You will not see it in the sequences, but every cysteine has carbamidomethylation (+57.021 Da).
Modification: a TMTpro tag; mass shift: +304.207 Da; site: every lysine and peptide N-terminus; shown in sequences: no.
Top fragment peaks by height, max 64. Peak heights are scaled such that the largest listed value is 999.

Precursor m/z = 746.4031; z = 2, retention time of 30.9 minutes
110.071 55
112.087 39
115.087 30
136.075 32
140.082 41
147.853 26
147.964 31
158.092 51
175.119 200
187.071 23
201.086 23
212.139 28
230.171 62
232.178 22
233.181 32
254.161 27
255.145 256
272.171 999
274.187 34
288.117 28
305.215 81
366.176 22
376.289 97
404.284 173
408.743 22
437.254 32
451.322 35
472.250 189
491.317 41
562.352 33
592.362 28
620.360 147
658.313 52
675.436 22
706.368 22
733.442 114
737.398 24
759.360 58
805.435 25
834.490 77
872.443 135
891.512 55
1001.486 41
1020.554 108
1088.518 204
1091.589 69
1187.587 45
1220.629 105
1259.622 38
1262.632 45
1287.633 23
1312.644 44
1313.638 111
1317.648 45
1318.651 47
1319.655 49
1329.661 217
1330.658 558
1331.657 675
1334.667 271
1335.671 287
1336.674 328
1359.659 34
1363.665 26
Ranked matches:
1. VSELTGEAEPR: near certain
PTMs: only the fixed ones
Chemical formula: C57[13C]7H107N15[15N]2O23
Precursor mass error: +1.0 ppm
Protein match: Nuclear transcription factor Y subunit gamma (NFYC, Q13952)
Location: 324-334
Precursor neutral mass: 1490.792 Da
Interpreted peaks: {"175.119": "y1 +R", "272.171": "y2 +P", "472.250": "y4 +AE", "658.313": "y6 +GE", "759.360": "y7 +T", "872.443": "y8 +L", "1001.486": "y9 +E", "1088.518": "y10 +S", "404.284": "b1 +V", "491.317": "b2 +S", "620.360": "b3 +E", "733.442": "b4 +L", "834.490": "b5 +T", "891.512": "b6 +G", "1020.554": "b7 +E", "1091.589": "b8 +A", "1220.629": "b9 +E", "158.092": "y1-NH3", "254.161": "y2-H2O", "255.145": "y2-NH3", "376.289": "a1", "592.362": "a3", "737.398": "p-H2O^2", "187.071": "int(GE)", "201.086": "int(EA)", "288.117": "int(TGE)", "112.087": "immonium R-NH3", "305.215": "whole tag"}

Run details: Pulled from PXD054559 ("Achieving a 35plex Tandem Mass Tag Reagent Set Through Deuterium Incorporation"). Source species: Homo sapiens. Sample conditions: material: cells. Protease: trypsin. Peptides were fragmented with HCD.